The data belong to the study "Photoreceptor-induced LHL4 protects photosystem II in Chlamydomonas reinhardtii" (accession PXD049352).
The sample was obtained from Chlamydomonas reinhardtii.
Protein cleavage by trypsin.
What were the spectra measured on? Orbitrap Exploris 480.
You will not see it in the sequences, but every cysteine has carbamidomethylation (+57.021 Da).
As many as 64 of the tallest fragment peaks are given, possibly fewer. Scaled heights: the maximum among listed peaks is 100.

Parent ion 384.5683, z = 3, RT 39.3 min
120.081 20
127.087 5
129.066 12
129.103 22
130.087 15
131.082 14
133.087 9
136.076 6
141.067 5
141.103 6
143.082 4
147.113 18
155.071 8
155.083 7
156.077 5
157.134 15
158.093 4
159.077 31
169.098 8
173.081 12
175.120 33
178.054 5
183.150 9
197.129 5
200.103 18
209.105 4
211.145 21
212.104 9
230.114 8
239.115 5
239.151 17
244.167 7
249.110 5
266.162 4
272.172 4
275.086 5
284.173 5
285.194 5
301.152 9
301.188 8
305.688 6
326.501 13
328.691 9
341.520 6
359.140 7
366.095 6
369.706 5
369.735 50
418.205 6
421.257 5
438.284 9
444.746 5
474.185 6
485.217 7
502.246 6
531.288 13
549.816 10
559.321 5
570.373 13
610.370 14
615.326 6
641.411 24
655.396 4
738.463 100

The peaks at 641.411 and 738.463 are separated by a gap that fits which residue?
Difference 97.052, in line with proline (P) (residue mass 97.053).

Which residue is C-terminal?
K = lysine.

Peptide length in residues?
Residues: 12.

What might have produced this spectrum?
TGAAIPAIRPGK
Probability: 0.99

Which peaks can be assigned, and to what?
127.087 = int. PG-CO | 129.066 = int. GA | 129.103 = y1-H2O | 130.087 = y1-NH3 | 131.082 = a2 | 141.067 = b2-H2O | 141.103 = int. PA-CO | 143.082 = int. AA | 147.113 = y1 | 155.083 = int. PG | 159.077 = b2 | 169.098 = int. PA | 183.150 = int. IP-CO | 200.103 = int. GAA | 211.145 = int. IP | 212.104 = b3-H2O | 230.114 = b3 | 301.152 = b4 | 301.188 = y3 | 369.735 = y7²⁺ | 438.284 = int. PAIR | 570.373 = y5 | 641.411 = y6 | 738.463 = y7